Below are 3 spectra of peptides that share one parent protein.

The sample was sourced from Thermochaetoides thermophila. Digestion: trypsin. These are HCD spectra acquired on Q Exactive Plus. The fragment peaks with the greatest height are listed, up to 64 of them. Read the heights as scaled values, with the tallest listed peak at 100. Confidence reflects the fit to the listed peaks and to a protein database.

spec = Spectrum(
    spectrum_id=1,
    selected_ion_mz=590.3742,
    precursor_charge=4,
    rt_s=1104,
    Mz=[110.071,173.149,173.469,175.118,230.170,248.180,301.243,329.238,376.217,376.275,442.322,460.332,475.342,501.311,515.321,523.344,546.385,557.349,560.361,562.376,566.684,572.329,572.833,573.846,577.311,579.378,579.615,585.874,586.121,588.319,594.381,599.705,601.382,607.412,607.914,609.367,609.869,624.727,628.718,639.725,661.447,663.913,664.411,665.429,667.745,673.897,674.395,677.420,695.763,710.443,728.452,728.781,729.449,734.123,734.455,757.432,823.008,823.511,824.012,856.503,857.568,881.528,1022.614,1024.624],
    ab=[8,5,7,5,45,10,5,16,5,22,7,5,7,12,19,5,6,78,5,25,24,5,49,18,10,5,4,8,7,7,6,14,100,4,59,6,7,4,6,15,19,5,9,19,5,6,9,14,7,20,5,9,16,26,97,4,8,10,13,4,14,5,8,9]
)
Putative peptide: [+229.1629]-VIN[+0.9840]K[+229.1629]DDK[+229.1629]PVVSVK[+229.1629], very strong
Ions assigned:
whole tag 230.170
a1 301.243
b1 329.238
y1 376.275
b2 442.322
y2 475.342
b7 3+ 501.311
b5 2+ 515.321
b3 557.349
y3 562.376
b9 3+ 566.684
b6 2+ 572.833
parent-H2O 4+ 585.874
parent-NH3 4+ 586.121
internal N[+0.9840]K[+229.1629]D 588.319
b10 3+ 599.705
y10 3+ 601.382
y7 2+ 607.914
b11 3+ 628.718
y11 3+ 639.725
y4 661.447
y8 2+ 665.429
y12 3+ 677.420
y6 857.568

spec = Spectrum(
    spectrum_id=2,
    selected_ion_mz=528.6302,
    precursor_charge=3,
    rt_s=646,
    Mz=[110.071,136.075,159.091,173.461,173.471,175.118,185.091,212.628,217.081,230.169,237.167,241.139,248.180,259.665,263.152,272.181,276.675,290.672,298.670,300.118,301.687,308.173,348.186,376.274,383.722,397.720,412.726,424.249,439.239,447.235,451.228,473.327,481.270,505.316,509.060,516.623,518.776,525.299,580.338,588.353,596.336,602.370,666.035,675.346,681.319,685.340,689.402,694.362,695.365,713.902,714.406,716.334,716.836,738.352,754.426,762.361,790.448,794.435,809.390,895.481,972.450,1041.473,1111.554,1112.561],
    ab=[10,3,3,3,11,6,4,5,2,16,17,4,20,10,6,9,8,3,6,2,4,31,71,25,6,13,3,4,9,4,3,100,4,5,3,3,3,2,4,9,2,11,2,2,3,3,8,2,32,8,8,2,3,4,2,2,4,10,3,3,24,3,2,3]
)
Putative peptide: [+229.1629]-H[+57.0215]GVDVTTDPK[+229.1629], strong
Ions assigned:
imm. H 110.071
b1 2+ 212.628
internal TD 217.081
whole tag 230.169
y2 2+ 237.167
b2 2+ 241.139
b3 2+ 290.672
b4 2+ 348.186
y1 376.274
b5 2+ 397.720
b1 424.249
b6-H2O 2+ 439.239
y2 473.327
b2 481.270
b3 580.338
y3 588.353
y4 689.402
b4 695.365
y5 790.448
b5 794.435
b6 895.481
b8 1111.554
b8 isotope 1112.561

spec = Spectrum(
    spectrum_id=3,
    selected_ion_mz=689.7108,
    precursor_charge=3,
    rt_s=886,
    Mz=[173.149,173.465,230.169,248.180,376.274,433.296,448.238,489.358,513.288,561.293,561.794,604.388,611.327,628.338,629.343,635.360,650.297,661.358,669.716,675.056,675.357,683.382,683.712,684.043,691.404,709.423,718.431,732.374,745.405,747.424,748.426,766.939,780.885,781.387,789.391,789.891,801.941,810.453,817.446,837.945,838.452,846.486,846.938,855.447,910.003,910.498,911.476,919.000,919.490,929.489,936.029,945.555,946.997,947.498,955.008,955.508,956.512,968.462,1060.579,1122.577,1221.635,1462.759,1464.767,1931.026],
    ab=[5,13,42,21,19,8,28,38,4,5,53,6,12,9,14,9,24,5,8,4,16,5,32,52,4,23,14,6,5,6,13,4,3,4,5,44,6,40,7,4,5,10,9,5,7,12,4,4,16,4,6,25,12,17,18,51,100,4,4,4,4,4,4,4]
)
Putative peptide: [+229.1629]-W[+31.9898]SDK[+229.1629]DVQNDIK[+229.1629], strong
Ions assigned:
whole tag 230.169
y1 376.274
b1 448.238
y2 489.358
b5 2+ 561.794
y3 604.388
b6 2+ 611.327
b3 650.297
b7 2+ 675.357
parent-H2O 3+ 683.712
parent-NH3 3+ 684.043
y8 2+ 709.423
y4 718.431
b8 2+ 732.374
y9 2+ 766.939
b9-H2O 2+ 780.885
b9-H2O 2+ isotope 781.387
b9 2+ 789.891
y10-NH3 2+ 801.941
y10 2+ 810.453
y5 846.486
y6 945.555
y7 1060.579
b5 1122.577

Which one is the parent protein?
Endoplasmic reticulum chaperone BiP (CTHT_0044200, G0S916, Chaetomium thermophilum).

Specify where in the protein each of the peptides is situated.
WSDKDVQNDIK (114-124), VINKDDKPVVSVK (130-142), HGVDVTTDPK (284-293).

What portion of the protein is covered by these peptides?
Covered: 34 of 664 residues = 5%.